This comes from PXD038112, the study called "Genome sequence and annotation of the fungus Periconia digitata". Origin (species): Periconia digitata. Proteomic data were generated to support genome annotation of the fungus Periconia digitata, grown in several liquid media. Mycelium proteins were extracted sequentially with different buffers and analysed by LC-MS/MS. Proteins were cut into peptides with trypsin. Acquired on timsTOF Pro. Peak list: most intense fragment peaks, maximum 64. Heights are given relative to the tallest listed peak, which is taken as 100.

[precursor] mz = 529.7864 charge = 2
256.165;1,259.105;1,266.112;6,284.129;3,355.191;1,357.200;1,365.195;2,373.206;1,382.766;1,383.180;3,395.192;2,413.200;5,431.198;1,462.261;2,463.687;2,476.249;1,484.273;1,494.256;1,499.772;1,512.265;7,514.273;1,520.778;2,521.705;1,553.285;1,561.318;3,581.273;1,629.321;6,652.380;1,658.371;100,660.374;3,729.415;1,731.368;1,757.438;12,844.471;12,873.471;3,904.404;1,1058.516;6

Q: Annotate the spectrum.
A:
| m/z | ion |
|---|---|
| 561.318 | y5 |
| 658.371 | y6 |
| 757.438 | y7 |
| 844.471 | y8 |
| 520.778 | p-H2O++ |
| 413.200 | PVSE internal |
| 512.265 | PVSEV internal |

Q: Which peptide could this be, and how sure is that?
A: [Acetyl]-ATSVPVSEVK (0.99)

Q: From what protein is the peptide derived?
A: RuvB-like helicase (PDIGIT_LOCUS1515, A0A9W4U514), residues 2 to 11.

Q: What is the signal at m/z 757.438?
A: m/z 757.438: y7, the last 7 residues (VPVSEVK), charge 1+.

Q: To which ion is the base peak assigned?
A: Assignment for m/z 658.371: y6, i.e. the last 6 residues (PVSEVK), charge 1+.

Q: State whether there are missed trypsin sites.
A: Missed cleavages: none.